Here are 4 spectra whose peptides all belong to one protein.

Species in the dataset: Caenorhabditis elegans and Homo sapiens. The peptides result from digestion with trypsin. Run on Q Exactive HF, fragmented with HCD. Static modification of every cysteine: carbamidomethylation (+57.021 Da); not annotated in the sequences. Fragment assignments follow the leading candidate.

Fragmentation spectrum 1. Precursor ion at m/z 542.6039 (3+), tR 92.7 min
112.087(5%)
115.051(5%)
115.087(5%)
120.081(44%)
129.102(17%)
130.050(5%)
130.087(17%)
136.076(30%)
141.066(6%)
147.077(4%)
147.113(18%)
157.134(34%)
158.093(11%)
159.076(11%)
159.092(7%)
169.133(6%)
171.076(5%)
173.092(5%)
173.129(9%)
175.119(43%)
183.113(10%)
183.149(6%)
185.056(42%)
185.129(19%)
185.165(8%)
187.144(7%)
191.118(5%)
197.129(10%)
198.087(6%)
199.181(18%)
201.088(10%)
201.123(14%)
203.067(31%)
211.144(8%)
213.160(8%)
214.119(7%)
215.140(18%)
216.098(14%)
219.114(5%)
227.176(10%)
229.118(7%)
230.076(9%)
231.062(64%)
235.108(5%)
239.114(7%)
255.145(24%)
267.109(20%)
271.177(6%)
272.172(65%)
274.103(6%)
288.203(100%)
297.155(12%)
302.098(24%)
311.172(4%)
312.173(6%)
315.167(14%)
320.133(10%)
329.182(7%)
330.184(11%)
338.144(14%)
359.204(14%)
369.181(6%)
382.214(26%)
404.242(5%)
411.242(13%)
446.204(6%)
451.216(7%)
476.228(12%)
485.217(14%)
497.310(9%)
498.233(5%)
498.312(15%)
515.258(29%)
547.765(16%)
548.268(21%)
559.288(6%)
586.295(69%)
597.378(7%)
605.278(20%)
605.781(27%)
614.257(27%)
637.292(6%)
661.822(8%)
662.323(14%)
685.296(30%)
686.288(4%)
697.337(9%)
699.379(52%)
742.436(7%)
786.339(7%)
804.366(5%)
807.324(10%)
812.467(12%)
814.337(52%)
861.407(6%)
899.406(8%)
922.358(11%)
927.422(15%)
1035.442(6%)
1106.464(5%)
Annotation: 175.119 -> y1, 272.172 -> y2, 515.258 -> y4, 586.295 -> y5, 699.379 -> y6, 812.467 -> y7, 267.109 -> b2, 338.144 -> b3, 485.217 -> b4, 614.257 -> b5, 685.296 -> b6, 814.337 -> b7, 927.422 -> b8, 158.093 -> y1-NH3, 255.145 -> y2-NH3, 498.233 -> y4-NH3, 320.133 -> b3-H2O, 239.114 -> a2, 786.339 -> a7, 112.087 -> imm(R-NH3), 120.081 -> imm(F)
First choice: HEAFEAEIIANEPR
Assignment confidence: 99%

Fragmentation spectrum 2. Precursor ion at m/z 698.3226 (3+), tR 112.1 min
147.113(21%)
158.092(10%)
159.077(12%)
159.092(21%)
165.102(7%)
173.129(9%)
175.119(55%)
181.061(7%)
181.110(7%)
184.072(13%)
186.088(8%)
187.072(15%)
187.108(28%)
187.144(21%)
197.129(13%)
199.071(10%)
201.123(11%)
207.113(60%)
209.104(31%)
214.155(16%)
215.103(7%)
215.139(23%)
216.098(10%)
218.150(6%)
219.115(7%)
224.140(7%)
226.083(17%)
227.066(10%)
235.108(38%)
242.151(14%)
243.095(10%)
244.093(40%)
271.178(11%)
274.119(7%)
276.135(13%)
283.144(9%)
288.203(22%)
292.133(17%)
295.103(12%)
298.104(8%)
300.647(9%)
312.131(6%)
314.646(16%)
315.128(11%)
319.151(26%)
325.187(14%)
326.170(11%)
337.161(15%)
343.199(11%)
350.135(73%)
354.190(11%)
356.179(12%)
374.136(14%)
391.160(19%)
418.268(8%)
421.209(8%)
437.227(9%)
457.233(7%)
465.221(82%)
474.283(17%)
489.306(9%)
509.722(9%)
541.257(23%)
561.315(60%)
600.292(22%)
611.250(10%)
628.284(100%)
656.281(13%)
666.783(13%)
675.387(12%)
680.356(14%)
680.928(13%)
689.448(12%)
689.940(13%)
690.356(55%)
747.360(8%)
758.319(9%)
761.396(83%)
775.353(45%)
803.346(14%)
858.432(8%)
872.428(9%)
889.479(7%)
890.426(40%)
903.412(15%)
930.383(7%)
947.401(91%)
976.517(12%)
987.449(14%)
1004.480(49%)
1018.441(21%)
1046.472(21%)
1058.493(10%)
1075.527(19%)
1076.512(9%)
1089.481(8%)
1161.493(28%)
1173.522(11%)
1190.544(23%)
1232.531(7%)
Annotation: 175.119 -> y1, 288.203 -> y2, 474.283 -> y3, 561.315 -> y4, 690.356 -> y5, 761.396 -> y6, 1004.480 -> y8, 1075.527 -> y9, 1190.544 -> y10, 209.104 -> b2, 337.161 -> b3, 465.221 -> b4, 628.284 -> b5, 314.646 -> b5²⁺, 775.353 -> b6, 903.412 -> b7, 1018.441 -> b8, 509.722 -> b8²⁺, 1089.481 -> b9, 666.783 -> b11²⁺, 158.092 -> y1-NH3, 271.178 -> y2-NH3, 872.428 -> y7-H2O, 987.449 -> y8-NH3, 1058.493 -> y9-NH3, 1173.522 -> y10-NH3, 319.151 -> b3-H2O, 611.250 -> b5-NH3, 758.319 -> b6-NH3, 181.110 -> a2, 437.227 -> a4, 600.292 -> a5, 747.360 -> a6, 159.077 -> internal DA-CO, 186.088 -> internal AN, 187.072 -> internal DA, 216.098 -> internal QD-CO, 244.093 -> internal QD, 274.119 -> internal SW, 276.135 -> internal FQ, 315.128 -> internal QDA, 391.160 -> internal FQD, 159.092 -> imm(W)
First choice: HAQQYFQDANEAESWIR
Assignment confidence: 99%

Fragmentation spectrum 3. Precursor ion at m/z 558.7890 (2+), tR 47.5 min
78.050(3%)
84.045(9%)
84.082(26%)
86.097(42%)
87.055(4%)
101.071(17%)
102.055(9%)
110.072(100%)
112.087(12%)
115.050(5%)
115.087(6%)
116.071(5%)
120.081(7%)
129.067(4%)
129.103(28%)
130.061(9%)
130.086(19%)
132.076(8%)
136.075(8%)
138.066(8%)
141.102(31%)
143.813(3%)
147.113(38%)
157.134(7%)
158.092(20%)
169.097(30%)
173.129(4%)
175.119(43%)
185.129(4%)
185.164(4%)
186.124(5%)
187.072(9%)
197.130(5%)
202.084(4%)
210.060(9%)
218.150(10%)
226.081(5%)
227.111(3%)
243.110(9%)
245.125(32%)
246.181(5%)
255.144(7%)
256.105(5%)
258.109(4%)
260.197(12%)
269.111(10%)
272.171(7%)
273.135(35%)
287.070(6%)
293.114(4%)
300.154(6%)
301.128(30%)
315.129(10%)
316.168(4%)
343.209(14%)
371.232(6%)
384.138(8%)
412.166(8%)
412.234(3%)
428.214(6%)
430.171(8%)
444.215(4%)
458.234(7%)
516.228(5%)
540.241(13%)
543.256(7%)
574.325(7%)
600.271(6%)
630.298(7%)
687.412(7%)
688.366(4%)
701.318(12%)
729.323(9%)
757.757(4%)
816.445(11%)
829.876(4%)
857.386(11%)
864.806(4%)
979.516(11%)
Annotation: 147.113 -> y1, 260.197 -> y2, 574.325 -> y5, 687.412 -> y6, 816.445 -> y7, 979.516 -> y8, 301.128 -> b2, 430.171 -> b3, 543.256 -> b4, 600.271 -> b5, 729.323 -> b6, 857.386 -> b7, 129.103 -> y1-H2O, 130.086 -> y1-NH3, 371.232 -> y3-NH3, 412.166 -> b3-H2O, 273.135 -> a2, 187.072 -> internal GE, 258.109 -> internal EQ, 293.114 -> internal YE, 300.154 -> internal ELG, 315.129 -> internal GEQ, 428.214 -> internal LGEQ, 84.045 -> imm(E-H2O), 84.082 -> imm(K-NH3), 86.097 -> imm(L/I), 101.071 -> imm(Q), 102.055 -> imm(E), 110.072 -> imm(H), 136.075 -> imm(Y)
First choice: HYELGEQIK
Assignment confidence: 99%

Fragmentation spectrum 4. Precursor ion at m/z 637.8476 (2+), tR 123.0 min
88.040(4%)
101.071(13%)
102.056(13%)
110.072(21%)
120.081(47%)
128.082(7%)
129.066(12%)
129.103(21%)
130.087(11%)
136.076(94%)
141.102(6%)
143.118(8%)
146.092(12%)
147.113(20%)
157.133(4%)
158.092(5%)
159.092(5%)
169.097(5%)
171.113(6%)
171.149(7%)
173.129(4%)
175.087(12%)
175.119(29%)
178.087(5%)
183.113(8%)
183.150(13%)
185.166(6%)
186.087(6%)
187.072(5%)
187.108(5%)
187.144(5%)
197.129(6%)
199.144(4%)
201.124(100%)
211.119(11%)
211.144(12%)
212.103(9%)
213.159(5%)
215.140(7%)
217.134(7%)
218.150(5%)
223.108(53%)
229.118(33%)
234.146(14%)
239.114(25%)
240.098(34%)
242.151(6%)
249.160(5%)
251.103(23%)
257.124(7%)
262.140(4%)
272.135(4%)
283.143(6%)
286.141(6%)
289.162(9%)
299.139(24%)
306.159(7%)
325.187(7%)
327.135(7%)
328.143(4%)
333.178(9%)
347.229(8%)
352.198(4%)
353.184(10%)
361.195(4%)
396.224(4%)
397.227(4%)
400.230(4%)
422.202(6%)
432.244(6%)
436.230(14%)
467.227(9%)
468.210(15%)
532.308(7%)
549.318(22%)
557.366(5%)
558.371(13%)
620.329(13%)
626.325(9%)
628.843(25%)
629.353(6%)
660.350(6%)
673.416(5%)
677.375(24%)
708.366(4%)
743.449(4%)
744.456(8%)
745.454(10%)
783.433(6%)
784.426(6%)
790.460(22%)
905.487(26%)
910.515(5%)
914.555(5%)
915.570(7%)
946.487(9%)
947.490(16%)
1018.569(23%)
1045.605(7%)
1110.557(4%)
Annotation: 175.119 -> y1, 289.162 -> y2, 436.230 -> y3, 549.318 -> y4, 677.375 -> y5, 790.460 -> y6, 905.487 -> y7, 1018.569 -> y8, 257.124 -> b2, 158.092 -> y1-NH3, 272.135 -> y2-NH3, 660.350 -> y5-NH3, 239.114 -> b2-H2O, 240.098 -> b2-NH3, 352.198 -> b3-H2O, 353.184 -> b3-NH3, 467.227 -> b4-H2O, 468.210 -> b4-NH3, 708.366 -> b6-H2O, 101.071 -> a1, 628.843 -> precursor-H2O²⁺, 88.040 -> imm(D), 120.081 -> imm(F)
First choice: QQLDLQLFNR
Assignment confidence: 99%

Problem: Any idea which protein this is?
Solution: Spectrin beta chain (sma-1, G5EFW3, Caenorhabditis elegans).